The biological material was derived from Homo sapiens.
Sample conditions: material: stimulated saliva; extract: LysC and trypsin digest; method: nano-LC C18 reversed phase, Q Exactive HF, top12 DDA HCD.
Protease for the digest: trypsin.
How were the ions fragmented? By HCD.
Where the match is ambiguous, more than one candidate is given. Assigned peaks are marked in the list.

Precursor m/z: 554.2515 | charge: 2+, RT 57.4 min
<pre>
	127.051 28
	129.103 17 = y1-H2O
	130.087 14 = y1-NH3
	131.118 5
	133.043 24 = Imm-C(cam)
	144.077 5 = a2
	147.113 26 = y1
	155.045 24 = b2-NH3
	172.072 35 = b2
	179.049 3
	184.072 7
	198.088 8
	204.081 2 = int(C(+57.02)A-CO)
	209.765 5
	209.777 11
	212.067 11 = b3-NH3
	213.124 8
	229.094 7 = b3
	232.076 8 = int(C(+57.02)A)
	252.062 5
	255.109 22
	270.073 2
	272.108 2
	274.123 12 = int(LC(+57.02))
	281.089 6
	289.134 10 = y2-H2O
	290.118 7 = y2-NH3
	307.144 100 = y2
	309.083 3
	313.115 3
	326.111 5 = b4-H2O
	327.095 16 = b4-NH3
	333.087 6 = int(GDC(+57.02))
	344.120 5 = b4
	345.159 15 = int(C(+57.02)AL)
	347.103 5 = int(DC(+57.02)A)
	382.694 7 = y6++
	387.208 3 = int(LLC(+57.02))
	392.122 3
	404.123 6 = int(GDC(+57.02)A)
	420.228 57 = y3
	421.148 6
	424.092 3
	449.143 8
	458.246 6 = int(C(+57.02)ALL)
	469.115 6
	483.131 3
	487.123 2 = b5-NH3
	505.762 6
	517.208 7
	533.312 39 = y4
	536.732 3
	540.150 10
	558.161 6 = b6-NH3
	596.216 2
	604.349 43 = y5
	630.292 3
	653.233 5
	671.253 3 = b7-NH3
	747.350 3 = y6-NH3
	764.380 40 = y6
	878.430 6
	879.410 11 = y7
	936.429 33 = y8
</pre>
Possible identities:
#1 GNGDC(+57.02)ALLC(+57.02)K (99%)
Modifications: carbamidomethylation on C5 and carbamidomethylation on C9; Molecular formula: C43H74N14O16S2; Explained intensity: 76%; Stretches of unproven order: G1-N2